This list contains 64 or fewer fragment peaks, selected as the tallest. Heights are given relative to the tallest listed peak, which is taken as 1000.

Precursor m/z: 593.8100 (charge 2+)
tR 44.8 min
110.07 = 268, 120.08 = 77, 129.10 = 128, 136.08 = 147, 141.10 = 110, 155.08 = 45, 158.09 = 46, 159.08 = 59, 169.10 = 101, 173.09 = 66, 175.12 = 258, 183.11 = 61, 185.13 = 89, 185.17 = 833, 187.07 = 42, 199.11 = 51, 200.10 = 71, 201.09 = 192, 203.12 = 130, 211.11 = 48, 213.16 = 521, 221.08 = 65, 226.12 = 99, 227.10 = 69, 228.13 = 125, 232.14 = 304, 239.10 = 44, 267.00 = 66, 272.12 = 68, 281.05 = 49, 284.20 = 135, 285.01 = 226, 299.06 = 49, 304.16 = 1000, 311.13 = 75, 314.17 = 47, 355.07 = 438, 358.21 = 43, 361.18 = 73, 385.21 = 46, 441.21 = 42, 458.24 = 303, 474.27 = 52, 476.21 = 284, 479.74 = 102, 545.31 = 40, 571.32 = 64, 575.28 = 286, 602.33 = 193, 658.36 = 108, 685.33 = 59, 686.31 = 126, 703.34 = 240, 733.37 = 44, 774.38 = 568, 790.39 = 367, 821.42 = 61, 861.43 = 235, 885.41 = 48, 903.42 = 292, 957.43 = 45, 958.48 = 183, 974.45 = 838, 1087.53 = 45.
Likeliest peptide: VLAEAQVGDER, 0.99
Monoisotopic mass: 1185.5990 Da; Source protein: Basal cell adhesion molecule (BCAM, P50895)
Matched peaks: 175.12 y1; 304.16 y2; 476.21 y4; 575.28 y5; 703.34 y6; 774.38 y7; 903.42 y8; 974.45 y9; 213.16 b2; 284.20 b3; 158.09 y1-NH3; 685.33 y6-H2O; 686.31 y6-NH3; 885.41 y8-H2O; 957.43 y9-NH3; 185.17 a2; 173.09 int(AE-CO); 185.13 int(LA); 200.10 int(AQ); 201.09 int(AE); 228.13 int(QV); 272.12 int(AEA); 314.17 int(LAE); 385.21 int(LAEA)

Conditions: Species: Homo sapiens. Method used for fragmentation: HCD.